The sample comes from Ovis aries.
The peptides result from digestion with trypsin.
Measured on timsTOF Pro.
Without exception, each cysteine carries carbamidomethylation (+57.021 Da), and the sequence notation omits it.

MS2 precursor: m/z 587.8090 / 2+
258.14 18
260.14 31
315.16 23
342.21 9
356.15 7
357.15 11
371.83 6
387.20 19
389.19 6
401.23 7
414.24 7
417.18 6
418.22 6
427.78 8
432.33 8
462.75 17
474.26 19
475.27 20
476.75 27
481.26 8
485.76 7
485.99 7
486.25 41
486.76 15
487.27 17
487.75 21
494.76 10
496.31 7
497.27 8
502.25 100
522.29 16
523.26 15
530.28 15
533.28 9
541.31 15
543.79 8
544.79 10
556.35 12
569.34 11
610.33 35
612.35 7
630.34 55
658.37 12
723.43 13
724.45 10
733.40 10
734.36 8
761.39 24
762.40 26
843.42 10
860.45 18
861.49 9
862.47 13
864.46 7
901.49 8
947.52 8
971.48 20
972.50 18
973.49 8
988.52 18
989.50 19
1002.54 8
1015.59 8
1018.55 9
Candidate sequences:
1. SVQVMKPEEK	confident, 99%
Modified residues: none; Chemical formula: C50H87N13O17S; Monoisotopic mass: 1173.6064 Da; Backbone bonds with an ion: 5 of 9; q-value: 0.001; Stretches of unproven order: S1-V2, P7-K10
Ion assignments: y2-H2O (258.14), b3 (315.16), b4 (414.24), y8-H2O(2+) (485.76), y8-NH3(2+) (486.25), int QVMK (487.27), y8(2+) (494.76), y4 (502.25), y5 (630.34), y6 (761.39), y7-NH3 (843.42), y7 (860.45), y8-NH3 (971.48), y8 (988.52)